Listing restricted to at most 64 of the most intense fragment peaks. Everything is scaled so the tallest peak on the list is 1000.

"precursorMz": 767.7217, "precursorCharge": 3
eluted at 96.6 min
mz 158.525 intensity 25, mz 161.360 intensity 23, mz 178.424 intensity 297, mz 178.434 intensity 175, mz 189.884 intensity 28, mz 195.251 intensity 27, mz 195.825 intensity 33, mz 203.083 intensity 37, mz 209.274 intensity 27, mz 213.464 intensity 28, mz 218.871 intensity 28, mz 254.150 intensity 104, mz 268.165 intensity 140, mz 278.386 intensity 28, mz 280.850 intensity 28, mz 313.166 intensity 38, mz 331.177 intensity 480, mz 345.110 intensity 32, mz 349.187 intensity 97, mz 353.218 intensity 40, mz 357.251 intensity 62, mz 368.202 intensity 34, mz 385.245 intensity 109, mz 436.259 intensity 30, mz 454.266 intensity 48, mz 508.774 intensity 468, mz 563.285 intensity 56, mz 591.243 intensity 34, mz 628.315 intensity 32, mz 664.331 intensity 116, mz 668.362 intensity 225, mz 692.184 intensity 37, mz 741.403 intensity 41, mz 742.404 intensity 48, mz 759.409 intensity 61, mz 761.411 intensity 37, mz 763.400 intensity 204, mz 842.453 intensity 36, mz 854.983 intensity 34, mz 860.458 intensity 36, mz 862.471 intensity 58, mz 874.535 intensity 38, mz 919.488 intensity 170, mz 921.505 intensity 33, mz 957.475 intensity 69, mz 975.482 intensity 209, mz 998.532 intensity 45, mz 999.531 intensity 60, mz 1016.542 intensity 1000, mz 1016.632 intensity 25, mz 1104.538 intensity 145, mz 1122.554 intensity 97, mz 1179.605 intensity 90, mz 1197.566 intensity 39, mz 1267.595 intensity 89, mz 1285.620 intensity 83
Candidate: ATLVC(cam)TITDFYPGVVTVDW(ox)K
ID confidence: 75%
Other contenders: none of these (prob. 25%)
Peak labels:
mz 158.525 intensity 25 ?, mz 161.360 intensity 23 ?, mz 178.424 intensity 297 ?, mz 178.434 intensity 175 ?, mz 189.884 intensity 28 ?, mz 195.251 intensity 27 ?, mz 195.825 intensity 33 ?, mz 203.083 intensity 37 ?, mz 209.274 intensity 27 ?, mz 213.464 intensity 28 ?, mz 218.871 intensity 28 ?, mz 254.150 intensity 104 int. PGV, mz 268.165 intensity 140 b3-H2O+, mz 278.386 intensity 28 ?, mz 280.850 intensity 28 ?, mz 313.166 intensity 38 ?, mz 331.177 intensity 480 y2-H2O+, mz 345.110 intensity 32 ?, mz 349.187 intensity 97 y2+, mz 353.218 intensity 40 int. PGVV, mz 357.251 intensity 62 a4+, mz 368.202 intensity 34 ?, mz 385.245 intensity 109 b4+, mz 436.259 intensity 30 ?, mz 454.266 intensity 48 int. PGVVT, mz 508.774 intensity 468 y9++, mz 563.285 intensity 56 y4+, mz 591.243 intensity 34 ?, mz 628.315 intensity 32 b6-H2O+, mz 664.331 intensity 116 y5+, mz 668.362 intensity 225 ?, mz 692.184 intensity 37 ?, mz 741.403 intensity 41 b7-H2O+, mz 742.404 intensity 48 ?, mz 759.409 intensity 61 b7+, mz 761.411 intensity 37 ?, mz 763.400 intensity 204 y6+, mz 842.453 intensity 36 b8-H2O+, mz 854.983 intensity 34 ?, mz 860.458 intensity 36 b8+, mz 862.471 intensity 58 y7+, mz 874.535 intensity 38 ?, mz 919.488 intensity 170 y8+, mz 921.505 intensity 33 ?, mz 957.475 intensity 69 b9-H2O+, mz 975.482 intensity 209 b9+, mz 998.532 intensity 45 y9-H2O+, mz 999.531 intensity 60 ?, mz 1016.542 intensity 1000 y9+, mz 1016.632 intensity 25 ?, mz 1104.538 intensity 145 b10-H2O+, mz 1122.554 intensity 97 b10+, mz 1179.605 intensity 90 y10+, mz 1197.566 intensity 39 ?, mz 1267.595 intensity 89 b11-H2O+, mz 1285.620 intensity 83 b11+

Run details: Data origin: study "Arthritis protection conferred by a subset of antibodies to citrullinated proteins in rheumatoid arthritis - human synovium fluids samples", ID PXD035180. This sample is of Homo sapiens origin. The sample: material: synovial fluid, immunoprecipitated; clinical group: rheumatoid arthritis. The peptides come from proteins digested with trypsin. Instrument: Orbitrap Fusion Lumos (fragmentation by HCD).